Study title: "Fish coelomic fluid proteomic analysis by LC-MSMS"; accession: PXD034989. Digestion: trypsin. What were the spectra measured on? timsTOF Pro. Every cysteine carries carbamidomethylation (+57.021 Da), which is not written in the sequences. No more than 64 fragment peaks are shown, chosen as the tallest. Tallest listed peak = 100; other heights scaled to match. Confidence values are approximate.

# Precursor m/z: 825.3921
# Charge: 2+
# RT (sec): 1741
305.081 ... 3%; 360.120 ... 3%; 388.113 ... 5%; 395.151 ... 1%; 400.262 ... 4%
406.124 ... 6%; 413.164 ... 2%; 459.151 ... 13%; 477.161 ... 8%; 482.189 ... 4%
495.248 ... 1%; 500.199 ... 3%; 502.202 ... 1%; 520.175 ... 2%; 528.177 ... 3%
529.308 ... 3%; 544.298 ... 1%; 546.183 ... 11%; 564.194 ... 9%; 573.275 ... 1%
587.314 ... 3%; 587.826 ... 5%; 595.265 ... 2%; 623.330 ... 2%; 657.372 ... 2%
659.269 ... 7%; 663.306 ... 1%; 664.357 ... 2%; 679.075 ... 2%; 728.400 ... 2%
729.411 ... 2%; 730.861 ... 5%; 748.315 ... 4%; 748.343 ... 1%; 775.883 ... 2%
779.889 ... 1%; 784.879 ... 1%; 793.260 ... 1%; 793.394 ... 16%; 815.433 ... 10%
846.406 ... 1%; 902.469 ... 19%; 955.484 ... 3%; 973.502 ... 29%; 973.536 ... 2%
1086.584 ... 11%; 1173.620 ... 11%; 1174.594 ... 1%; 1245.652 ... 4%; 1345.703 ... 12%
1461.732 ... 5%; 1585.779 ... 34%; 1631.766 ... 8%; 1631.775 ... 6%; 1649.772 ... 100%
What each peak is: 400.262 = y(3); 529.308 = y(4); 657.372 = y(5); 728.400 = y(6); 815.433 = y(7); 902.469 = y(8); 973.502 = y(9); 1086.584 = y(10); 1173.620 = y(11); 587.314 = y(11)(2+); 1345.703 = y(13); 730.861 = y(14)(2+); 305.081 = b(2); 406.124 = b(3); 477.161 = b(4); 564.194 = b(5); 748.315 = b(7); 955.484 = y(9)-H2O; 664.357 = y(13)-H2O(2+); 388.113 = b(3)-H2O; 413.164 = b(4)-CH4SO; 459.151 = b(4)-H2O; 500.199 = b(5)-CH4SO; 546.183 = b(5)-H2O; 659.269 = b(6)-H2O; 793.394 = prec-CH4SO(2+); 1649.772 = prec
First choice: [+42.0106]-M[+15.9949]DTASIASSAQERPK
Estimated probability: 99%
Error: -1.8 ppm
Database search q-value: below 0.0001
Neutral mass: 1648.770 Da
Order not fixed by the main ion series: R13-K15